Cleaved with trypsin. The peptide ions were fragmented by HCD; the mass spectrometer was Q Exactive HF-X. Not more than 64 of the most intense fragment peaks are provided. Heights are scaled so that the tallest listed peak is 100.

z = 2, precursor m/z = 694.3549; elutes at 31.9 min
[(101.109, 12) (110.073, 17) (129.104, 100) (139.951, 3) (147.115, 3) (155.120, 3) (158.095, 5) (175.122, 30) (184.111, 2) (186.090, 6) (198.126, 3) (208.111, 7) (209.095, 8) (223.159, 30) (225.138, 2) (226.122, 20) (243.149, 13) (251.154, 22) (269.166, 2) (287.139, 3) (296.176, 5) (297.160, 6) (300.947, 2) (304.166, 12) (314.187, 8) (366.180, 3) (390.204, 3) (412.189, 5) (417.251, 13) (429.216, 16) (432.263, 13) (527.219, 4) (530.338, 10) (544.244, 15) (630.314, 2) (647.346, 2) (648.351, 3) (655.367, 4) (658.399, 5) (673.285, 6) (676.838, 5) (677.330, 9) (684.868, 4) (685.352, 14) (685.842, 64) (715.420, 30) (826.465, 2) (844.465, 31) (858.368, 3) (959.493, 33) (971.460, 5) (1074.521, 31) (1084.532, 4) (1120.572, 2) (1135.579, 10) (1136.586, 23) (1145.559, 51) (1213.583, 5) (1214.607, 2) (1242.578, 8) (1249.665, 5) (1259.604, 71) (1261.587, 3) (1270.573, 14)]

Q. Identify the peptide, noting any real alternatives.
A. KNADDEGQLLER (prob. 99%)

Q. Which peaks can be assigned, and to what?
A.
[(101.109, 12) [a(1)] (110.073, 17) [?] (129.104, 100) [?] (139.951, 3) [?] (147.115, 3) [?] (155.120, 3) [?] (158.095, 5) [y(1)-NH3] (175.122, 30) [y(1)] (184.111, 2) [?] (186.090, 6) [internal NA] (198.126, 3) [?] (208.111, 7) [?] (209.095, 8) [?] (223.159, 30) [?] (225.138, 2) [b(2)-H2O] (226.122, 20) [b(2)-NH3] (243.149, 13) [b(2)] (251.154, 22) [?] (269.166, 2) [?] (287.139, 3) [y(2)-NH3] (296.176, 5) [b(3)-H2O] (297.160, 6) [b(3)-NH3] (300.947, 2) [?] (304.166, 12) [y(2)] (314.187, 8) [b(3)] (366.180, 3) [?] (390.204, 3) [?] (412.189, 5) [b(4)-NH3] (417.251, 13) [y(3)] (429.216, 16) [b(4)] (432.263, 13) [?] (527.219, 4) [b(5)-NH3] (530.338, 10) [y(4)] (544.244, 15) [b(5)] (630.314, 2) [?] (647.346, 2) [?] (648.351, 3) [?] (655.367, 4) [?] (658.399, 5) [y(5)] (673.285, 6) [b(6)] (676.838, 5) [?] (677.330, 9) [?] (684.868, 4) [?] (685.352, 14) [precursor-H2O++] (685.842, 64) [precursor-NH3++] (715.420, 30) [y(6)] (826.465, 2) [?] (844.465, 31) [y(7)] (858.368, 3) [b(8)] (959.493, 33) [y(8)] (971.460, 5) [b(9)] (1074.521, 31) [y(9)] (1084.532, 4) [?] (1120.572, 2) [?] (1135.579, 10) [?] (1136.586, 23) [?] (1145.559, 51) [y(10)] (1213.583, 5) [b(11)] (1214.607, 2) [?] (1242.578, 8) [y(11)-NH3] (1249.665, 5) [?] (1259.604, 71) [y(11)] (1261.587, 3) [?] (1270.573, 14) [?]]